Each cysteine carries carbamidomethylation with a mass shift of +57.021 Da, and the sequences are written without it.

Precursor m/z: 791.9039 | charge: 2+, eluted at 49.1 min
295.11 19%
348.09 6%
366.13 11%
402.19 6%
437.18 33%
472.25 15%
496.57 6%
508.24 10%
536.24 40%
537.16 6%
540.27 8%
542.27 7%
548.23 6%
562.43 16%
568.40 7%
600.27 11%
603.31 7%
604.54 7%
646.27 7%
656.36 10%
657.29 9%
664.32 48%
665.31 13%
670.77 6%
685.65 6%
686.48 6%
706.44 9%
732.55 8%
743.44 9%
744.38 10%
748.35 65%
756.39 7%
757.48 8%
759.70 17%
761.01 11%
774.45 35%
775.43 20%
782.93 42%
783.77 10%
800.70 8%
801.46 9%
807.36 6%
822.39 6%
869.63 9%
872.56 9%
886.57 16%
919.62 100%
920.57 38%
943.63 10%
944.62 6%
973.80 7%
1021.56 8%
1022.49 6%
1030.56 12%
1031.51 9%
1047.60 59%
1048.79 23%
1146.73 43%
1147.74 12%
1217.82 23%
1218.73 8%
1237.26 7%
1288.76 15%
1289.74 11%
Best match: M[Oxidation]M[Oxidation]AAVQPFLSGAISK, 99%
Explained intensity: 62% | Bond coverage: 7 of 14 | Organism: Cutibacterium granulosum | Measured neutral mass: 1581.793 Da
Annotated peaks:
919.62 → y_9
1047.60 → y_10
664.32 → b_6
1146.73 → y_11
782.93 → parent-H2O++
536.24 → b_5
920.57 → y_9 13C
437.18 → b_4
1217.82 → y_12
1048.79 → y_10 13C
295.11 → b_2
562.43 → y_6
1288.76 → y_13
665.31 → b_6 13C
1147.74 → y_11 13C
1030.56 → y_10-NH3
1289.74 → y_13 13C
366.13 → b_3
508.24 → a_5
744.38 → b_7-NH3
1031.51 → y_10-NH3 13C
743.44 → b_7-H2O
1021.56 → b_9
1218.73 → y_12 13C
646.27 → b_6-H2O
348.09 → b_3-H2O
537.16 → b_5 13C
822.39 → y_8
1022.49 → b_9 13C

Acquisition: Species sampled: Cutibacterium granulosum DSM 20700. Peptides were generated by digestion with trypsin. Which instrument and fragmentation? Orbitrap Fusion Lumos and CID. Expect fragment mass errors of up to 0.5 m/z.